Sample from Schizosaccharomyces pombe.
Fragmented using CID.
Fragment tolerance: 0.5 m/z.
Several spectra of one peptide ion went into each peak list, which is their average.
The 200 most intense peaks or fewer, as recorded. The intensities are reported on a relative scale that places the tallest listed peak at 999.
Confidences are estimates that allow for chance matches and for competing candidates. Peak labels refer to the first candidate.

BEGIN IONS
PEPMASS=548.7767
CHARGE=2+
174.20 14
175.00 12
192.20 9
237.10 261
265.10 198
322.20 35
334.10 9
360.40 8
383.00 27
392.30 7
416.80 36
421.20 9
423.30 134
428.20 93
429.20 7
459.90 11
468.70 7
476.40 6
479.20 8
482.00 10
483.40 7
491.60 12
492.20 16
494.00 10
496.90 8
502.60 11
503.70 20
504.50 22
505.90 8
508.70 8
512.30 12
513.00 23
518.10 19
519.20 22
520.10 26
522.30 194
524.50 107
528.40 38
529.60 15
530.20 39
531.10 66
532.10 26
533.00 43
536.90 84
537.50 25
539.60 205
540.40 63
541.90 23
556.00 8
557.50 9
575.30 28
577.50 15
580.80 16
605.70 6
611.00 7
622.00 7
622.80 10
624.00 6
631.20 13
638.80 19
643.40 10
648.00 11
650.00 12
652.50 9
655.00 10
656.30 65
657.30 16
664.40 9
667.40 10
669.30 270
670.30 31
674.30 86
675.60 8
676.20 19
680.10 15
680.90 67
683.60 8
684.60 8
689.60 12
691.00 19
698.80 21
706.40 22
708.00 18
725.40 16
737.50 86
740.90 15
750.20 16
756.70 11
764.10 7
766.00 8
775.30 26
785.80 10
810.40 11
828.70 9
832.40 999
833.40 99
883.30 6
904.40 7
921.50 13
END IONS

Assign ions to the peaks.
322.20 is y2 +FR, 423.30 is y3 +T, 522.30 is y4 +V, 669.30 is y5 +F, 832.40 is y6 +Y, 416.80 is y6^2, 265.10 is b2 +TY, 428.20 is b3 +Y, 575.30 is b4 +F, 674.30 is b5 +V, 775.30 is b6 +T, 656.30 is b5-H2O, 237.10 is a2, 539.60 is parent-H2O^2, 429.20 is b3+i, 657.30 is b5-H2O+i, 670.30 is y5+i, 833.40 is y6+i

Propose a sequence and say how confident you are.
TYYFVTFR, 99%

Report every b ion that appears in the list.
b2, b3, b4, b5 and b6.

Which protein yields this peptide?
Putative metal ion transporter C17A12.14 (SPAC17A2.14, O13779), residues 349 to 356.

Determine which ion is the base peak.
You are looking at y6 at m/z 832.40, which corresponds to the last 6 residues (YFVTFR), charge 1+.